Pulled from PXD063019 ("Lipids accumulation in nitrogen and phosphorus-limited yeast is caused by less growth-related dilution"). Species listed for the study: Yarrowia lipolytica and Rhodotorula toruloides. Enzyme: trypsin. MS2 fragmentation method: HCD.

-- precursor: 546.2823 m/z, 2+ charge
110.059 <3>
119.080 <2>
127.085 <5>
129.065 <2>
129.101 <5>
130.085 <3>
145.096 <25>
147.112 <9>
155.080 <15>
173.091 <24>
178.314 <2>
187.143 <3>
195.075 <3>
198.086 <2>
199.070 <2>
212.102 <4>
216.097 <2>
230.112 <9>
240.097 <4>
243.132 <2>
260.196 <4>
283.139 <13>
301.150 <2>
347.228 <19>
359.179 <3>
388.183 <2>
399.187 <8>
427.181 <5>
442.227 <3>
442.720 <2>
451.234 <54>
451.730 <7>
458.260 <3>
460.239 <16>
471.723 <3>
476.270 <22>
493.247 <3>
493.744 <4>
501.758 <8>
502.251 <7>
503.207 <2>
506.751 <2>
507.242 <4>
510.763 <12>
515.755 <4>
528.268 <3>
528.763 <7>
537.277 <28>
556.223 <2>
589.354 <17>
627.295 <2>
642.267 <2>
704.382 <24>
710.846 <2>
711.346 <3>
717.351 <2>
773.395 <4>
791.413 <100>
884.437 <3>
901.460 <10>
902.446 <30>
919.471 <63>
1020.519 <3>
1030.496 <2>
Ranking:
* ATQSDIESLK 0.65
* ATQSDLESLK 0.35
I/L variants: identical fragment masses.
Neutral mass: 1090.550 Da
Peaks accounted for (first sequence): [(147.112, "y1"), (260.196, "y2"), (347.228, "y3"), (476.270, "y4"), (589.354, "y5"), (704.382, "y6"), (791.413, "y7"), (919.471, "y8"), (460.239, "y8^2"), (1020.519, "y9"), (510.763, "y9^2"), (173.091, "b2"), (301.150, "b3"), (388.183, "b4"), (503.207, "b5"), (129.101, "y1-H2O"), (130.085, "y1-NH3"), (458.260, "y4-H2O"), (773.395, "y7-H2O"), (901.460, "y8-H2O"), (902.446, "y8-NH3"), (451.234, "y8-H2O^2"), (451.730, "y8-NH3^2"), (501.758, "y9-H2O^2"), (502.251, "y9-NH3^2"), (155.080, "b2-H2O"), (283.139, "b3-H2O"), (145.096, "a2"), (537.277, "precursor-H2O^2"), (198.086, "internal QS-H2O"), (212.102, "internal TQ-H2O"), (216.097, "internal QS"), (230.112, "internal TQ"), (243.132, "internal IE")]